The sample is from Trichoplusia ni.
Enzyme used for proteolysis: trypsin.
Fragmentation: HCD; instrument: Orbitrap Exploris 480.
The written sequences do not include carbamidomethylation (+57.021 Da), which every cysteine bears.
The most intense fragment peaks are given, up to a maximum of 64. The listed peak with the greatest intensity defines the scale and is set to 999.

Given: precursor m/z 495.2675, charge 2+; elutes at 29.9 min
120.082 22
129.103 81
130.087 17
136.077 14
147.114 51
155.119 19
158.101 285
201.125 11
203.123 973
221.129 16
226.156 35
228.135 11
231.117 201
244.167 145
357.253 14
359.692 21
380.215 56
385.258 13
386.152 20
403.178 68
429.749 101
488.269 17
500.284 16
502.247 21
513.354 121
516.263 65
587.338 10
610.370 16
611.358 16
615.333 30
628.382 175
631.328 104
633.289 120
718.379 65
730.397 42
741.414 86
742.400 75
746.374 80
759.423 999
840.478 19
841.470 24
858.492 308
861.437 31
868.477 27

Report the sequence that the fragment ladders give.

Precursor m/z 495.2675, charge 2+, neutral mass 988.520 Da.

y series | from C-terminus | start H2O + H+ (19.018):
y1 147.114: +128.096 = K
y2 244.167: +97.053 = P
y3 357.253: +113.086 = L/I
y4 513.354: +156.101 = R
y5 628.382: +115.028 = D
y6 759.423: +131.041 = M
y7 858.492: +99.069 = V
Going from the last y ion to the whole peptide (MH+): 131.04 = M

The b series goes from the N-terminus, and its starting value is a proton (1.007):
b2 231.117: +230.110 = a gap that may be E + T, or M + V (this step gives no order)
b? 633.289: +402.172 = a gap (residues unknown)
b? 746.374: +113.085 = L/I
From: last b ion; to: whole peptide (MH+ - H2O); difference: 225.14 = a gap that may be K + P (this step gives no order)

Answer: the peptide is MVMDRLPK, with calculated mass 988.520 Da. Note that the steps do not separate L from I.

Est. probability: 0.99
What each peak is:
147.114 → y1
244.167 → y2
357.253 → y3
513.354 → y4
628.382 → y5
759.423 → y6
380.215 → y6^2
858.492 → y7
429.749 → y7^2
231.117 → b2
633.289 → b5
746.374 → b6
129.103 → y1-H2O
130.087 → y1-NH3
226.156 → y2-H2O
610.370 → y5-H2O
611.358 → y5-NH3
741.414 → y6-H2O
742.400 → y6-NH3
840.478 → y7-H2O
841.470 → y7-NH3
203.123 → a2
718.379 → a6
403.178 → internal MDR
502.247 → internal VMDR
516.263 → internal MDRL